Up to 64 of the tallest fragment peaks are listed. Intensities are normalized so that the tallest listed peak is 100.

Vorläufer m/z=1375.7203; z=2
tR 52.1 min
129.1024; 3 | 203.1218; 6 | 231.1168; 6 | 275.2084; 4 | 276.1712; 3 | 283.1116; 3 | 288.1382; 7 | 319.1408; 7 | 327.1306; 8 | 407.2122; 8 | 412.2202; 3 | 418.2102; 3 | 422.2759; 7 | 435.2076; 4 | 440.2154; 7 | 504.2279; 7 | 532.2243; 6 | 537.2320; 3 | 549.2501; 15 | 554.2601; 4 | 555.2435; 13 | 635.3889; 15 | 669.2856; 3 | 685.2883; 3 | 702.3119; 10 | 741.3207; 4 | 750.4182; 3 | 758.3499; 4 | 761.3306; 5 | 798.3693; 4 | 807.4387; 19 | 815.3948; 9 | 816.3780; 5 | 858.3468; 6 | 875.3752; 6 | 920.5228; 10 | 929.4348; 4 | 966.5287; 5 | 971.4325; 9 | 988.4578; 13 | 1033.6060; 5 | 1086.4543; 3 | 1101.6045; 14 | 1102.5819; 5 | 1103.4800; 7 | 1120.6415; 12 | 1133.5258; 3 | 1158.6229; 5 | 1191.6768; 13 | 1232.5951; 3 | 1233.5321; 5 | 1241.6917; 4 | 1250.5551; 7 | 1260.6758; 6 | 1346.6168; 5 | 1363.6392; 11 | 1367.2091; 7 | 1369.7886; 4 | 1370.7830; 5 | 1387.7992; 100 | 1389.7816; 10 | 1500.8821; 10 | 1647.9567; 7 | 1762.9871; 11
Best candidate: MVGFNPDNIDFIPVASLLGDNVFKK (confidence 99%)
Monoisotopic mass: 2749.4149 Da
Backbone bonds with an ion: 19 of 24
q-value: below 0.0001
Precursor neutral mass: 2749.426 Da
Order taken from the database: M1-V2, P6-D7, P13-V14, N21-V22
Labelled peaks: 275.2084 [y2] | 422.2759 [y3] | 635.3889 [y5] | 750.4182 [y6] | 807.4387 [y7] | 920.5228 [y8] | 1033.6060 [y9] | 1120.6415 [y10] | 1191.6768 [y11] | 1387.7992 [y13] | 1500.8821 [y14] | 1647.9567 [y15] | 1762.9871 [y16] | 1101.6045 [y20^2+] | 1158.6229 [y21^2+] | 231.1168 [b2] | 288.1382 [b3] | 435.2076 [b4] | 549.2501 [b5] | 761.3306 [b7] | 875.3752 [b8] | 988.4578 [b9] | 1103.4800 [b10] | 1250.5551 [b11] | 1363.6392 [b12] | 129.1024 [y1-H2O] | 1369.7886 [y13-H2O] | 1370.7830 [y13-NH3] | 532.2243 [b5-NH3] | 858.3468 [b8-NH3] | 971.4325 [b9-NH3] | 1086.4543 [b10-NH3] | 1233.5321 [b11-NH3] | 1346.6168 [b12-NH3] | 203.1218 [a2] | 407.2122 [a4] | 1367.2091 [parent-NH3^2+] | 276.1712 [int(FK)] | 319.1408 [int(GFN)] | 327.1306 [int(NPD)] | 418.2102 [int(VGFN)] | 440.2154 [int(PDNI)] | 555.2435 [int(PDNID)] | 702.3119 [int(PDNIDF)]

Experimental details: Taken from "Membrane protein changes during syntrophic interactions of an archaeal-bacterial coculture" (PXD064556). Species listed for the study: Nitratidesulfovibrio vulgaris str. Hildenborough and Methanococcus maripaludis S2. Sample details: treatment: monoculture; material: whole cells; medium: CCMA medium, anaerobic, 37 °C; time: stationary phase. Protein cleavage by trypsin. Data were collected with HCD fragmentation on Orbitrap Exploris 480.